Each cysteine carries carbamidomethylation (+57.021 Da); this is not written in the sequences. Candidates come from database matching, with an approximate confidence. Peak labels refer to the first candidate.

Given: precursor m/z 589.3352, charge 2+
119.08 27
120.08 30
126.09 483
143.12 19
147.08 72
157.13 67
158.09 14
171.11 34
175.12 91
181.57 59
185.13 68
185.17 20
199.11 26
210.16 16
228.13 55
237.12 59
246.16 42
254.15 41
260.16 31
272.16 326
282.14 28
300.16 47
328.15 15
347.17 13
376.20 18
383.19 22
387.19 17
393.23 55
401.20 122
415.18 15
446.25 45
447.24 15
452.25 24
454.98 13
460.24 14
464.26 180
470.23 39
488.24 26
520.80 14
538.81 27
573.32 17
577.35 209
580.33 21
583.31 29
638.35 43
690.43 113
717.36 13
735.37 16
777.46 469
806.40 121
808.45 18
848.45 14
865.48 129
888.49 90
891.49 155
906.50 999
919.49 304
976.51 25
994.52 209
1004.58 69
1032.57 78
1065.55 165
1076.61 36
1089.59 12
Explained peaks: {"120.08": "immonium F", "126.09": "immonium K(ac)-NH3", "143.12": "immonium K(ac)", "157.13": "int IA-CO", "158.09": "y1-NH3", "175.12": "y1", "185.13": "int IA", "246.16": "y2", "254.15": "b2-H2O", "272.16": "b2", "282.14": "int K[Acetyl]E-H2O", "300.16": "int K[Acetyl]E", "376.20": "y3-NH3", "383.19": "b3-H2O", "387.19": "int K[Acetyl]ES", "393.23": "y3", "401.20": "b3", "446.25": "y4-H2O", "447.24": "y4-NH3", "460.24": "a4", "464.26": "y4", "470.23": "b4-H2O", "488.24": "b4", "538.81": "y9++", "577.35": "y5", "580.33": "precursor-H2O++", "583.31": "b5-H2O", "690.43": "y6", "777.46": "y7", "888.49": "y8-H2O", "906.50": "y8", "1076.61": "y9"}
Best hit: TK[Acetyl]ESLIAFAR [99%]
Modified residues: acetylation on K2
Calculated mass: 1176.6503 Da
Mass error: +4.7 ppm
Share of listed intensity explained: 67%
Bonds covered: 9 of 9
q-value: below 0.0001
Precursor neutral mass: 1176.656 Da
Residues whose order the peaks leave open: none

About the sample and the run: The specimen is from Saccharomyces cerevisiae. Recorded for this sample: material: cells; medium: medium lacking leucine and uracil. Cleaved with trypsin. How were the spectra acquired? On Orbitrap Eclipse, using HCD.